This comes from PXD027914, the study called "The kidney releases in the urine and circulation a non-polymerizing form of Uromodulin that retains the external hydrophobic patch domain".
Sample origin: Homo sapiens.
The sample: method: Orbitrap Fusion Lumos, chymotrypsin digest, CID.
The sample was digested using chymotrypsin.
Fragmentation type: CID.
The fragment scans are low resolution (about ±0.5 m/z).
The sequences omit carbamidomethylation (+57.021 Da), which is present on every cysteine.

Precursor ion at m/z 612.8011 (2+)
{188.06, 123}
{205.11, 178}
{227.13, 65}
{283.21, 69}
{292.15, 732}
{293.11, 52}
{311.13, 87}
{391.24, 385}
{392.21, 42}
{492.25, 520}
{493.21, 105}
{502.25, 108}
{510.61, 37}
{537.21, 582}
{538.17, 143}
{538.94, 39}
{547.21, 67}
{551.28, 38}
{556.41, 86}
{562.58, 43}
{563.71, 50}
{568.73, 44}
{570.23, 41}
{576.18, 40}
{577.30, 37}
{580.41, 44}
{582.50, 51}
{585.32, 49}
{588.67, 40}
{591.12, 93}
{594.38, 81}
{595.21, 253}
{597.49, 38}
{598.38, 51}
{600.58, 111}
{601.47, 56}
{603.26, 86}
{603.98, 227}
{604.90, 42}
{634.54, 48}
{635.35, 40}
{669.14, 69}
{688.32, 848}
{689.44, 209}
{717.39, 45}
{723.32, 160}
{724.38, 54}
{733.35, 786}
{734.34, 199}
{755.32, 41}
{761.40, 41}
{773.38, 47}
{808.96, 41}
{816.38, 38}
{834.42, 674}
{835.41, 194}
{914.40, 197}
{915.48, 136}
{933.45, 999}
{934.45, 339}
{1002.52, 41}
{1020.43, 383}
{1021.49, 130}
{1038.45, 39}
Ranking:
  YFPEPVTVSW, probability 99%
Chemical formula: C61H81N11O16 | Monoisotopic mass: 1223.5863 Da | Bonds covered: 6 of 9 | Measured neutral mass: 1223.588 Da
Fragment annotation:
* 188.06 = y1-NH3+
* 205.11 = y1+
* 283.21 = a2+
* 292.15 = y2+
* 311.13 = b2+
* 391.24 = y3+
* 392.21 = y3+ iso1
* 492.25 = y4+
* 493.21 = y4+ iso1
* 537.21 = b4+
* 538.17 = b4+ iso1
* 603.98 = p-H2O++
* 688.32 = y6+
* 689.44 = y6+ iso1
* 733.35 = b6+
* 734.34 = b6+ iso1
* 816.38 = b7-H2O+
* 834.42 = b7+
* 835.41 = b7+ iso1
* 914.40 = y8+
* 933.45 = b8+
* 934.45 = b8+ iso1
* 1002.52 = b9-H2O+
* 1020.43 = b9+
* 1021.49 = b9+ iso1